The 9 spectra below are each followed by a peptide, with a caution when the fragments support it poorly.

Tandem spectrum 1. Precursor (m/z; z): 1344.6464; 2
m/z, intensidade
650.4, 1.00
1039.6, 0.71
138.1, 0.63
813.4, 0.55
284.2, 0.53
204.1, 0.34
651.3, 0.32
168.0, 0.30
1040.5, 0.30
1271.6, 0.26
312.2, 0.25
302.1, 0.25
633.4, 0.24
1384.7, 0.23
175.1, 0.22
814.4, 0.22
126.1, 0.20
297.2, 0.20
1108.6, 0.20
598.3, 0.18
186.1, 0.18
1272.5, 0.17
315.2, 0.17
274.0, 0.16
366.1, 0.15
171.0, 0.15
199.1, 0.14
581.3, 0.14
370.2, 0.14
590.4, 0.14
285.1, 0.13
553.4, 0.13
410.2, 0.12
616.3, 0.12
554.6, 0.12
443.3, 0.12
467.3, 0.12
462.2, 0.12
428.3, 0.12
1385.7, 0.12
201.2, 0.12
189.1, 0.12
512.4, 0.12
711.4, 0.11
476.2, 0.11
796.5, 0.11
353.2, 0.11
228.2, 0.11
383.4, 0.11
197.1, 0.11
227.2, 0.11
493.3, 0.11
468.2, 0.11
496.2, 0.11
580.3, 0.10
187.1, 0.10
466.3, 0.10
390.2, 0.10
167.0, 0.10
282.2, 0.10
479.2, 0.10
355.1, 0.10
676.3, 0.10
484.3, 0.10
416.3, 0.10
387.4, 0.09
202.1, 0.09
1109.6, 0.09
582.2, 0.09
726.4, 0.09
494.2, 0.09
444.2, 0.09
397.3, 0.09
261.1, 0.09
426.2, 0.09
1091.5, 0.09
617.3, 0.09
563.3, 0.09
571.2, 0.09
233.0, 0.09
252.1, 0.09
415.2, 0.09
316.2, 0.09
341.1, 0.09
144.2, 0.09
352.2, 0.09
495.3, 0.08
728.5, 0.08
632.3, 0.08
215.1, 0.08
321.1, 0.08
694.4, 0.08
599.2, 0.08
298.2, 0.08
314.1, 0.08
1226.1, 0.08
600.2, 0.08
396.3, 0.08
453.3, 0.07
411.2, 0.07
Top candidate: no peptide assigned

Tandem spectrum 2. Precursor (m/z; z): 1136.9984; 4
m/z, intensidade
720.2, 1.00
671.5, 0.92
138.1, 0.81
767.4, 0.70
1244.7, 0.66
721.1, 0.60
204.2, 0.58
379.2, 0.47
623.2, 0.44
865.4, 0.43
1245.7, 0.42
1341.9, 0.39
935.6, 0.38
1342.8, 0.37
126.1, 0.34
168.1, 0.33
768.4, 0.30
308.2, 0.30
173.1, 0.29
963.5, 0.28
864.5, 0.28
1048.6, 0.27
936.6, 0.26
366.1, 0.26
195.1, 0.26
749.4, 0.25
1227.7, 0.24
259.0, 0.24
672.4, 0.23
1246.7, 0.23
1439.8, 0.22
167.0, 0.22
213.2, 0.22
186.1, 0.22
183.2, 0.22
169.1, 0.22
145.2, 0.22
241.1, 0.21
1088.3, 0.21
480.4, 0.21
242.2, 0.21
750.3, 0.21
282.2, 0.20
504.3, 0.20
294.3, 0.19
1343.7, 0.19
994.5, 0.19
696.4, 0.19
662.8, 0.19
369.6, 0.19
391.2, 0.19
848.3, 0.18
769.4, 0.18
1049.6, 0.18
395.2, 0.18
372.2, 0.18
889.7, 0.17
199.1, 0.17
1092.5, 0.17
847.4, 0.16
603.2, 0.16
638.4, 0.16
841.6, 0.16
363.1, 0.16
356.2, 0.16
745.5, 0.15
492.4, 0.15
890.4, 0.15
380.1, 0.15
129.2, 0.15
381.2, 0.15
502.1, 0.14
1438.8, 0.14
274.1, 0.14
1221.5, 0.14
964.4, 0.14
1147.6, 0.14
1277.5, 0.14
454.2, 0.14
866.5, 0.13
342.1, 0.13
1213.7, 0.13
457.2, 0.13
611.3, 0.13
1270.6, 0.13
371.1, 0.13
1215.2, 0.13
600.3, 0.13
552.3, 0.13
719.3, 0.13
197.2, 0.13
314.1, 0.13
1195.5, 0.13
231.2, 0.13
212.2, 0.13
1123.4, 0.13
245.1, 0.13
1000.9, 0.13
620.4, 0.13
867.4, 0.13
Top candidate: no peptide assigned

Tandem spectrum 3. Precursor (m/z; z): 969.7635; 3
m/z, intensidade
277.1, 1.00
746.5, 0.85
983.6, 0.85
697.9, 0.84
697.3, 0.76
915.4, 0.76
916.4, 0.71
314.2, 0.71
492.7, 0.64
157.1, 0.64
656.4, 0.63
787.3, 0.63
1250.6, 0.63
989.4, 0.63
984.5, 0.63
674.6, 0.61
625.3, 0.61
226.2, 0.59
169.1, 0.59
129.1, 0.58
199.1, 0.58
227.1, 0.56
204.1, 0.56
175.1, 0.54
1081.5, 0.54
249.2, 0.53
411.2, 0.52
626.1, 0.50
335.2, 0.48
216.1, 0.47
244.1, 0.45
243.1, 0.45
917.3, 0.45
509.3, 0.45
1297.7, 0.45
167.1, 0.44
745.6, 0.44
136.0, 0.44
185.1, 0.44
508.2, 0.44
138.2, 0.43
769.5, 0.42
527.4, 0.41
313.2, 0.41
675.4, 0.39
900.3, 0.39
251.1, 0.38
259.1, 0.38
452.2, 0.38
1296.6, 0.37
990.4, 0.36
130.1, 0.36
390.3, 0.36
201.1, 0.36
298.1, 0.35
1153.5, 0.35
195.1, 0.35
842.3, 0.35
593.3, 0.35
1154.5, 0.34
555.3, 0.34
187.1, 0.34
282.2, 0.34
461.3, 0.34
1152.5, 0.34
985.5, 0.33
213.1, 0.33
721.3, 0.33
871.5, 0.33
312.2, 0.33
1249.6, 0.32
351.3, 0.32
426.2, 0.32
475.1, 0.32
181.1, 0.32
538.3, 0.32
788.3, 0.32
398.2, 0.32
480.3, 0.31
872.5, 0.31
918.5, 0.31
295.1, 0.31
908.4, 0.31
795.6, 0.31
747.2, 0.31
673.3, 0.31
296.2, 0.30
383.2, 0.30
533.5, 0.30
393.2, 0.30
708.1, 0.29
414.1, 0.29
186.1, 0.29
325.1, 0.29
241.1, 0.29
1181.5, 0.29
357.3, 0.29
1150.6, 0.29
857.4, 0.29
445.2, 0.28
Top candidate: TPQSLEMMAIESPPPSEPAAAECQS[+79.9663]PK isolated at M+1
Confidence: high, 99%
Matched peaks: y2 244.1; y3 411.2; y7 842.3; y10 1081.5; y12 1297.7; y13++ 697.9; y14++ 746.5; b2 199.1; b4 414.1; b5 527.4; b6 656.4; b7 787.3; b9 989.4; b13++ 708.1; y1-H2O 129.1; y2-H2O 226.2; y3-H3PO4 313.2; y3-H2O 393.2; y6-H3PO4 673.3; y22-H2O++ 1181.5; b7 M+1 788.3; b9 M+1 990.4

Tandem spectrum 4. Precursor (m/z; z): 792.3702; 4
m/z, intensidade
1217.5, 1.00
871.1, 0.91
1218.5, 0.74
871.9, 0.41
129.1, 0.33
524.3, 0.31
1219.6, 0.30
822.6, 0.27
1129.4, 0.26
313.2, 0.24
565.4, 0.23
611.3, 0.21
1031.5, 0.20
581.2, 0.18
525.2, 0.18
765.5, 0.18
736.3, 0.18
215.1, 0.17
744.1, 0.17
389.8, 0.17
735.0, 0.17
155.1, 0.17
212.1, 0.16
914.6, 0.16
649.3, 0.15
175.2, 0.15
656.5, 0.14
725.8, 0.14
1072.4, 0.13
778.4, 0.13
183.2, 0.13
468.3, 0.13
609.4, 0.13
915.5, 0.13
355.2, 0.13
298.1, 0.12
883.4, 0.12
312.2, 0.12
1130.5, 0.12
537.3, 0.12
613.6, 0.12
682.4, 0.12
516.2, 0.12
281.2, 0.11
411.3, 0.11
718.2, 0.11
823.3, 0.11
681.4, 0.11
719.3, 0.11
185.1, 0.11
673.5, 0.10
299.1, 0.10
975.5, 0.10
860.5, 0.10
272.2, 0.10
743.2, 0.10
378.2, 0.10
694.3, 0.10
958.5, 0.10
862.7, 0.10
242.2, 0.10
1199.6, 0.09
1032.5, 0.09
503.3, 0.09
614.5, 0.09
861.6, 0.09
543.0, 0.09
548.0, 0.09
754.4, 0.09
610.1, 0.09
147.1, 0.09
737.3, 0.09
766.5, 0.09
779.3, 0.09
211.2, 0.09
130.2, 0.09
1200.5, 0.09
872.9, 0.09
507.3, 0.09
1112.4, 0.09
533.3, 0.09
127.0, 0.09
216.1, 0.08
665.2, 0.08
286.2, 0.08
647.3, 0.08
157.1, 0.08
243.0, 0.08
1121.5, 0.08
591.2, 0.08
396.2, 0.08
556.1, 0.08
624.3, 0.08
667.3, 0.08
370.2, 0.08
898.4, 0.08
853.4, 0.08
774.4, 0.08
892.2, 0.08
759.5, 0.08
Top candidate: RES[+79.9663]LTSFGNGPLSPGGPSKPGGGGGGPGSSSTSR
Confidence: fairly high, 95%
Matched peaks: y1 175.2; y5 537.3; y6 624.3; y7 681.4; y8 778.4; y10 892.2; y15 1217.5; y18++ 765.5; y20++ 822.6; y21++ 871.1; y22++ 914.6; b2 286.2; b5 667.3; b6 754.4; b8 958.5; b9 1072.4; b10 1129.4; y1-H2O 157.1; b3-H3PO4 355.2; b4-H3PO4 468.3; b5-H2O 649.3; b6-H2O 736.3; b7-H2O 883.4; b8-H3PO4 860.5; b10-H3PO4 1031.5; b10-NH3 1112.4; b10-H3PO4++ 516.2; a1 129.1; b6-H2O M+1 737.3; b10-H3PO4 M+1 1032.5; b10 M+1 1130.5; y15 M+1 1218.5

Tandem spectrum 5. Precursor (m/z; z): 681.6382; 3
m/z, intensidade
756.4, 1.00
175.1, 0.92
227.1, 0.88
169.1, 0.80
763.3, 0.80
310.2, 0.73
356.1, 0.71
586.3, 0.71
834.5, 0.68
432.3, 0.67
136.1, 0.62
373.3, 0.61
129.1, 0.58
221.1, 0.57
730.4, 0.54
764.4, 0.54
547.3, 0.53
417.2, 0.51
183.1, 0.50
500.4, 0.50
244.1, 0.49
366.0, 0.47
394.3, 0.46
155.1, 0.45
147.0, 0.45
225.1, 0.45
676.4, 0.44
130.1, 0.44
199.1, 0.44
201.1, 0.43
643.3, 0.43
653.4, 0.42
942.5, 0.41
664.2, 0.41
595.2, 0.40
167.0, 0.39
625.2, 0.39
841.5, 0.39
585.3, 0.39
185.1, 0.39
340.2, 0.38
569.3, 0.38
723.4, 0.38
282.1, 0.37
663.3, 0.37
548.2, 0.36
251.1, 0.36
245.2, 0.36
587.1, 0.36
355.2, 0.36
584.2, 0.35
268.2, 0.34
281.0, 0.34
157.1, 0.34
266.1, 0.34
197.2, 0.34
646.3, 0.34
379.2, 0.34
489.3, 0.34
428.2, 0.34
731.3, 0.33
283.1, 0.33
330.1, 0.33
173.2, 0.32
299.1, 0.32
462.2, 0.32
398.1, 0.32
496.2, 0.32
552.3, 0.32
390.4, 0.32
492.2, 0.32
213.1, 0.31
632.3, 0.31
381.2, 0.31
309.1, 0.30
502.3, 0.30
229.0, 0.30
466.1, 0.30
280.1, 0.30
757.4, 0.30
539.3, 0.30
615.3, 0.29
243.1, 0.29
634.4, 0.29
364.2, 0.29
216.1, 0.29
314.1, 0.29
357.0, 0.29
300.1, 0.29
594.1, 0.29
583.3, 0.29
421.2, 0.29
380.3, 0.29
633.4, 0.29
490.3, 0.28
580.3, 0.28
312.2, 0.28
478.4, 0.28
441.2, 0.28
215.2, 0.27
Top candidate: T[+79.9663]PEVSFLPEEASEDTGVR
Confidence: medium, 75%
Close rivals: TPEVS[+79.9663]FLPEEASEDTGVR, very low, 25%
Matched peaks (first sequence): y1 175.1; y4 432.3; y5 547.3; y6 676.4; y7 763.3; y8 834.5; y11++ 595.2; b5 594.1; y1-H2O 157.1; b3-H3PO4 310.2; b5-H3PO4 496.2; b7-H3PO4 756.4; a2 251.1

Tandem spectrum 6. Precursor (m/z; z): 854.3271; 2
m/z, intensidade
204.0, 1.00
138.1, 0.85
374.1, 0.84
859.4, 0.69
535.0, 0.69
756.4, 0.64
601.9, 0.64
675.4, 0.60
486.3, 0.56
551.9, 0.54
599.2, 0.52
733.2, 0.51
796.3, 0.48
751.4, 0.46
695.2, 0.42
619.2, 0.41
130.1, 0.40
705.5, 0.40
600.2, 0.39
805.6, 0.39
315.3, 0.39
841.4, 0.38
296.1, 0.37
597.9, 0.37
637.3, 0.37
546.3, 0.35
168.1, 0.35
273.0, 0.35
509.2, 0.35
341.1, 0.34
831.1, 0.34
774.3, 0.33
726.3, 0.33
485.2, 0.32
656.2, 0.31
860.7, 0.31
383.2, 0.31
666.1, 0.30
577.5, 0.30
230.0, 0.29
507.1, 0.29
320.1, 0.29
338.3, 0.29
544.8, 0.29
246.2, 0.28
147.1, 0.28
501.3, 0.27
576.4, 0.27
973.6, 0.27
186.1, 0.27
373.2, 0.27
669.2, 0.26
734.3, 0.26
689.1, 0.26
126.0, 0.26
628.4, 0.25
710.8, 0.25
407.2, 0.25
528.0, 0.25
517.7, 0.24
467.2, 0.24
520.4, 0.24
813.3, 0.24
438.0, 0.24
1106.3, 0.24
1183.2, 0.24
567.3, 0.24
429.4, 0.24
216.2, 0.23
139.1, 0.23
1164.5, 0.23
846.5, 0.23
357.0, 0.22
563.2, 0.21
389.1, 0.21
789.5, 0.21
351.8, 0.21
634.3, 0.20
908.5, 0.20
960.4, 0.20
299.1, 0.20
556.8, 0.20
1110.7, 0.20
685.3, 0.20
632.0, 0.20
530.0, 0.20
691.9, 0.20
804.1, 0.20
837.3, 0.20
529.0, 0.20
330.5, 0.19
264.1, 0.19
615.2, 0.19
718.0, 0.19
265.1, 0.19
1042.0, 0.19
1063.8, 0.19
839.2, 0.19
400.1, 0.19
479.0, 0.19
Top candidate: EAHS[+79.9663]DDNPSEGDGAVK
Confidence: high, 99%
Matched peaks: y1 147.1; y2 246.2; y4 374.1; y6 546.3; y7 675.4; y9 859.4; y10 973.6; y11++ 544.8; y3-H2O 299.1; y14-H3PO4++ 705.5; b3-H2O 320.1; b4-H3PO4 407.2; b6-H3PO4 637.3; b7-H3PO4 751.4; b7-H2O 831.1; parent-H3PO4++ 805.6

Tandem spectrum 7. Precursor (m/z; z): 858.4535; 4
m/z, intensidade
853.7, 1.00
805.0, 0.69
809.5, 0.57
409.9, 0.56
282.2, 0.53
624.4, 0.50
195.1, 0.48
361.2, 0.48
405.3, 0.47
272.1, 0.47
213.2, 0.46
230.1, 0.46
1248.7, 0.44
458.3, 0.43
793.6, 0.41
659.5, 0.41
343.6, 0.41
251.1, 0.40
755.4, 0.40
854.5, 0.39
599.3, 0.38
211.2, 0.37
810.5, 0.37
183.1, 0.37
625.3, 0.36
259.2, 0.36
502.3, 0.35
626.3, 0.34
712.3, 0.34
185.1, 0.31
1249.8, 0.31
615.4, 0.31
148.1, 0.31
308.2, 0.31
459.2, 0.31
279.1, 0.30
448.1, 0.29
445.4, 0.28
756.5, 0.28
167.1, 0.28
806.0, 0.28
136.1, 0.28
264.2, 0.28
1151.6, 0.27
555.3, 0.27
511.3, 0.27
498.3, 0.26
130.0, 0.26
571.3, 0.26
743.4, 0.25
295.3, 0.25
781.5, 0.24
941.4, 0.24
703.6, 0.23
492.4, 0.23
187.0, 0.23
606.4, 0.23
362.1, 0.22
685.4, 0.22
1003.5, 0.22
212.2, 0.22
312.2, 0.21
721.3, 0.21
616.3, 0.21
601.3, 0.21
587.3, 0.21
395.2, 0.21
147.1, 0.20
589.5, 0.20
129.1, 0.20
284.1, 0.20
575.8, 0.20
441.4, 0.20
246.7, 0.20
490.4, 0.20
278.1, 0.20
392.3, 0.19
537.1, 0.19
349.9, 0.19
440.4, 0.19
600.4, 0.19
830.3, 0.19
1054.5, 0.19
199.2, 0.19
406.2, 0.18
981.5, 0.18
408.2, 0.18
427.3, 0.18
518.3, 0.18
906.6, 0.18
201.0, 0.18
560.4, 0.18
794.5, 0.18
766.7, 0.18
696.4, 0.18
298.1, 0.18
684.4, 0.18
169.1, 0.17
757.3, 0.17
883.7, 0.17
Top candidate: TQPLALPPPPPPPLPLPPPPS[+79.9663]PPLADEQPEPR isolated at M+1
Confidence: high, 99%
Matched peaks: y2 272.1; y4 498.3; y6 755.4; y8 941.4; y9 1054.5; y10 1151.6; y11 1248.7; b2 230.1; b5 511.3; b6 624.4; b16-H2O++ or y15-H3PO4++ 805.0; y11 M+1 1249.8

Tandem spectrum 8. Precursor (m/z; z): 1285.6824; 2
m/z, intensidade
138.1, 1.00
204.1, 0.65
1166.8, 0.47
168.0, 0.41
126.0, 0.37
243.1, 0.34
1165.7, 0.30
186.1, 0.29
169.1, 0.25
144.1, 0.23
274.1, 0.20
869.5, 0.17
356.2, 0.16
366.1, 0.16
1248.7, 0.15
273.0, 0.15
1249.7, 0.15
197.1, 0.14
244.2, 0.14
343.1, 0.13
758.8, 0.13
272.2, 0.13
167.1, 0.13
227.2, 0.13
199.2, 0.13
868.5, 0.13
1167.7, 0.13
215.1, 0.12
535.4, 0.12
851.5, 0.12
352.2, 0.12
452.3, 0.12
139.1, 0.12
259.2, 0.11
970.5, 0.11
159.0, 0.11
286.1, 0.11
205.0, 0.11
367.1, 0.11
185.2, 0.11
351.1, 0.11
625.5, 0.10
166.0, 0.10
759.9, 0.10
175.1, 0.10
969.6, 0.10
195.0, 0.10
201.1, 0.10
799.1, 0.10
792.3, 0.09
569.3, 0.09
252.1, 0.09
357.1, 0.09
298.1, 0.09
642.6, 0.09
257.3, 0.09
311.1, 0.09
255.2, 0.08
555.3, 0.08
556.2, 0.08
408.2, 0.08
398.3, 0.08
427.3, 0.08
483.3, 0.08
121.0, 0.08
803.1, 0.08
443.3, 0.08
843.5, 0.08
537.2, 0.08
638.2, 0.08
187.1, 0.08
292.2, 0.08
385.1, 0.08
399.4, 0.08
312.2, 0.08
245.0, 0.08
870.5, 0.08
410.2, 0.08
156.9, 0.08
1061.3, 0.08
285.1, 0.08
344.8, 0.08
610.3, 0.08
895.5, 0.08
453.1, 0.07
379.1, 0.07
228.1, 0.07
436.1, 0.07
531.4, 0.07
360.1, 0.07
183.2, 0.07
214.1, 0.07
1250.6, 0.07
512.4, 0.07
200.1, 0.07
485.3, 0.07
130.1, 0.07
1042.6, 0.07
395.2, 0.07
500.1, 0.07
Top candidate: no reliable match

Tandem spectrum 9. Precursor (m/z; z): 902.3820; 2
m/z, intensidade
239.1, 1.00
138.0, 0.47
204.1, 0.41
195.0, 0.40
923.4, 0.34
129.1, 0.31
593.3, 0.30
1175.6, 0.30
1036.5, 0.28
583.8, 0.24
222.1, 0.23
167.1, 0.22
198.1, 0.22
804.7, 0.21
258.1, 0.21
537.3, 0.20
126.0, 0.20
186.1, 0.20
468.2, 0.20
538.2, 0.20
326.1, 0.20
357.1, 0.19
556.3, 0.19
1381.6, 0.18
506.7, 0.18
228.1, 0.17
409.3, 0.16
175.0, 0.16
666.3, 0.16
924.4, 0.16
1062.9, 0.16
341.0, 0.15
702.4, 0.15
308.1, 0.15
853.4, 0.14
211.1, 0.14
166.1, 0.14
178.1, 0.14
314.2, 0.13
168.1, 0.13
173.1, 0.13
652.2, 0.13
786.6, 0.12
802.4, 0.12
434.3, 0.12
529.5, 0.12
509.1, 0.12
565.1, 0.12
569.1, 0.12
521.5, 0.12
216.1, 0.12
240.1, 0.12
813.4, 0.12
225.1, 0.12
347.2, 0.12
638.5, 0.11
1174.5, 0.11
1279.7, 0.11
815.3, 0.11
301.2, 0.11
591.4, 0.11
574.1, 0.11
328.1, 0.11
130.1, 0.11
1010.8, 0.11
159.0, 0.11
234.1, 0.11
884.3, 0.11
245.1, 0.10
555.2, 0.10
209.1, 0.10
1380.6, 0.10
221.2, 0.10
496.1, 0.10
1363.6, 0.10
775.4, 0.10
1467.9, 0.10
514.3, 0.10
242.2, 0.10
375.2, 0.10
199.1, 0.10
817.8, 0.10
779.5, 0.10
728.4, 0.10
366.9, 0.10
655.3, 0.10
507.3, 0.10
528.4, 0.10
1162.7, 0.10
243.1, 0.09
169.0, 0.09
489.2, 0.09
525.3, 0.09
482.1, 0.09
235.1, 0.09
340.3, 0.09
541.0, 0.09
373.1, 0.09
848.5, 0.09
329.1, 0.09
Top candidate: THSTSSS[+79.9663]IGSGESPFSR
Confidence: low, 60%
Close rivals: THSTSS[+79.9663]SIGSGESPFSR, very low, 30%; THSTS[+79.9663]SSIGSGESPFSR, very low, 5%
Matched peaks (first sequence): y1 175.0; y3 409.3; y5 593.3; y9 923.4; y10 1036.5; b2 239.1; b3 326.1; b5 514.3; y2-NH3 245.1; y4-NH3 489.2; y14-H3PO4 1380.6; b3-H2O 308.1; b5-H2O 496.1; a2 211.1; parent-H3PO4++ 853.4; y9 M+1 924.4

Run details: The sample originates from Mus musculus. Measurements were performed with Orbitrap Fusion Lumos as the instrument. The fragment scans are low resolution (about ±0.5 m/z).